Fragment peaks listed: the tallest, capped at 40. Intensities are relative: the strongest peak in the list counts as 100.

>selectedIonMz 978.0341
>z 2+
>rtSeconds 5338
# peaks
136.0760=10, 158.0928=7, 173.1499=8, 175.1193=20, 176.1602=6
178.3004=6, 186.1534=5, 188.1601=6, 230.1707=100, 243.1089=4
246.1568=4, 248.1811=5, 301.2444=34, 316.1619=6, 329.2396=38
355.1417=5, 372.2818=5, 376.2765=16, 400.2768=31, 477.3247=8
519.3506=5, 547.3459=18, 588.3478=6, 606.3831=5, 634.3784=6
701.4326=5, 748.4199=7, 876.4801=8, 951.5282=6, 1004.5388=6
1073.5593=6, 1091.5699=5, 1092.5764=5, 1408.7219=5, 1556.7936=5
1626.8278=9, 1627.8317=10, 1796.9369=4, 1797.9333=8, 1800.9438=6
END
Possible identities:
  (tmt)-VAFSNQQSYIAAISAR | 99%
Theoretical neutral mass: 1954.0475 Da | Intensity explained: 81% | Bond coverage: 12 of 15 | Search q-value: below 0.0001 | Neutral mass: 1954.054 Da
Labelled peaks: 175.1193 -> y1, 246.1568 -> y2, 588.3478 -> y6, 701.4326 -> y7, 951.5282 -> y9, 1408.7219 -> y13, 1626.8278 -> y15, 329.2396 -> b1, 400.2768 -> b2, 547.3459 -> b3, 634.3784 -> b4, 748.4199 -> b5, 876.4801 -> b6, 1004.5388 -> b7, 1091.5699 -> b8, 158.0928 -> y1-NH3, 316.1619 -> y3-NH3, 1073.5593 -> b8-H2O, 301.2444 -> a1, 372.2818 -> a2, 519.3506 -> a3, 606.3831 -> a4, 243.1089 -> int. NQ, 136.0760 -> Y immonium, 230.1707 -> intact tag, 1092.5764 -> b8 iso1, 1627.8317 -> y15 iso1

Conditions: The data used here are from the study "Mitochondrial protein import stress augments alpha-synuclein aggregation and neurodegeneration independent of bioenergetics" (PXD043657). Source organism: Mus musculus. The sample: material: spinal cord, Triton X-100 insoluble fraction; extract: 0.5% Triton X-100 insoluble fraction. The enzyme used for digestion was trypsin. Analysis was carried out on Orbitrap Fusion Lumos.